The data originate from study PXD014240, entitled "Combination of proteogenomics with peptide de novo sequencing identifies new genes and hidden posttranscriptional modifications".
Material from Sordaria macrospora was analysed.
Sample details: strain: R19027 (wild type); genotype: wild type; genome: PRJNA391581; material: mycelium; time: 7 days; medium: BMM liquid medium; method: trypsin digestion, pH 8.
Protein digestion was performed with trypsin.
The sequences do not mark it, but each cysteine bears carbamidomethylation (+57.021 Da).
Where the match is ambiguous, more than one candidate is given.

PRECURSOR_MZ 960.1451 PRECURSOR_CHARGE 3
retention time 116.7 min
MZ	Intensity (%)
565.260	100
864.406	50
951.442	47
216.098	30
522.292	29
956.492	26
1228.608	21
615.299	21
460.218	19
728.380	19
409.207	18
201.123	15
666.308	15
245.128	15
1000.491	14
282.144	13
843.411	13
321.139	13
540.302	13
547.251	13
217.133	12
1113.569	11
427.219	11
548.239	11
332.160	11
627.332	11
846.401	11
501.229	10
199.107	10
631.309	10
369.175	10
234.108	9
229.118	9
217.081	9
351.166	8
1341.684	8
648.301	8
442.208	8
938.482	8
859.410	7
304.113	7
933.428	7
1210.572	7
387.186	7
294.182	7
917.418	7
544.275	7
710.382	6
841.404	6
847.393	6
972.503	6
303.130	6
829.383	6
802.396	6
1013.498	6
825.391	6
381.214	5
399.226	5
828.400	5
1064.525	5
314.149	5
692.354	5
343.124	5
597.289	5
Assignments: 234.11 y(2) +QS; 321.14 y(3) +S; 565.26 y(5) +PF; 666.31 y(6) +T; 864.41 y(8) +PT; 951.44 y(9) +S; 1064.53 y(10) +I; 229.12 b(2) +DL; 427.22 b(4) +PT; 540.30 b(5) +L; 627.33 b(6) +S; 728.38 b(7) +T; 843.41 b(8) +D; 956.49 b(9) +I; 1228.61 b(13); 1341.68 b(14) +I; 216.10 y(2)-H2O; 217.08 y(2)-NH3; 303.13 y(3)-H2O; 304.11 y(3)-NH3; 547.25 y(5)-H2O; 548.24 y(5)-NH3; 648.30 y(6)-H2O; 846.40 y(8)-H2O; 933.43 y(9)-H2O; 409.21 b(4)-H2O; 522.29 b(5)-H2O; 825.39 b(8)-H2O; 938.48 b(9)-H2O; 201.12 a(2); 399.23 a(4); 199.11 int. PT; 217.13 int. PF-CO; 245.13 int. PF; 314.15 int. PFS-H2O; 332.16 int. PFS; 387.19 int. TDIG; 460.22 int. PFSQ; 544.28 int. PTTPF; 615.30 int. PTLSTD; 631.31 int. PTTPFS
Potential peptides:
  DLPTLSTDIGSGAIDSSALISPTTPFSQS - firm
Molecular formula: C124H200N30O48
Share of listed intensity explained: 80%
Bonds covered: 16 of 28
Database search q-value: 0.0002
Species: Sordaria macrospora